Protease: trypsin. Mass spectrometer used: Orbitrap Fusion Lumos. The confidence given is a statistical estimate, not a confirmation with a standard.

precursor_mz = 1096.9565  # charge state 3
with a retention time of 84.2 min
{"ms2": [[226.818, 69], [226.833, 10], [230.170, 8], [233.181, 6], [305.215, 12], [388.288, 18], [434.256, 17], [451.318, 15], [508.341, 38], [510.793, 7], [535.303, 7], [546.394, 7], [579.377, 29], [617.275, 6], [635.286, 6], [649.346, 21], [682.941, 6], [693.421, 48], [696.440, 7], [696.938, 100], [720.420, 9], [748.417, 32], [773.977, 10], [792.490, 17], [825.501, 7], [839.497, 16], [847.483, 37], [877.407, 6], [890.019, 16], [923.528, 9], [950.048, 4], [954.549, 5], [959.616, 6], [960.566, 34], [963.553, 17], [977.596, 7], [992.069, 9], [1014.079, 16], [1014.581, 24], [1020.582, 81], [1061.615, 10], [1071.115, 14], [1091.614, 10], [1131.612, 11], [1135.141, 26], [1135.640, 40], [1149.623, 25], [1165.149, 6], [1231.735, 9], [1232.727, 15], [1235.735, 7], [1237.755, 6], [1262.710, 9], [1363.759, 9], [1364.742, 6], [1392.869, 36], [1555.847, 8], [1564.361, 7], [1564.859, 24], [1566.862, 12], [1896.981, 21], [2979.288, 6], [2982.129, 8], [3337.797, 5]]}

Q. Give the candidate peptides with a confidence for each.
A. (+304.21)-ETNVVLK(+304.21)PGMTFTIEPMVNAGK(+304.21) - near certain, 99%

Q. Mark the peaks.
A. 305.215: cleaved tag; 434.256: b1; 451.318: y1; 508.341: y2; 510.793: y7(2+); 535.303: b2; 546.394: internal LK(+304.21); 579.377: y3; 635.286: internal PGMTFT; 649.346: b3; 693.421: y4; 696.938: b7(2+); 720.420: a4; 748.417: b4; 773.977: b9(2+); 792.490: y5; 839.497: b10(2+); 847.483: b5; 890.019: b11(2+); 923.528: y6; 954.549: b12-18(2+); 960.566: b6; 963.553: b12(2+); 1014.079: b13(2+); 1014.581: b13(2+)+i; 1020.582: y7; 1061.615: b14-18(2+); 1131.612: y8-18; 1135.141: b15(2+); 1135.640: b15(2+)+i; 1149.623: y8; 1165.149: y16(2+); 1262.710: y9; 1363.759: y10; 1392.869: b7; 1896.981: y15

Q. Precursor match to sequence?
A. m/z (calc) = 1096.9554; error = +1.0 ppm.

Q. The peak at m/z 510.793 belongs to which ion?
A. Ion y7(2+) is the peak at m/z 510.793: the last 7 residues (PMVNAGK), charge 2+.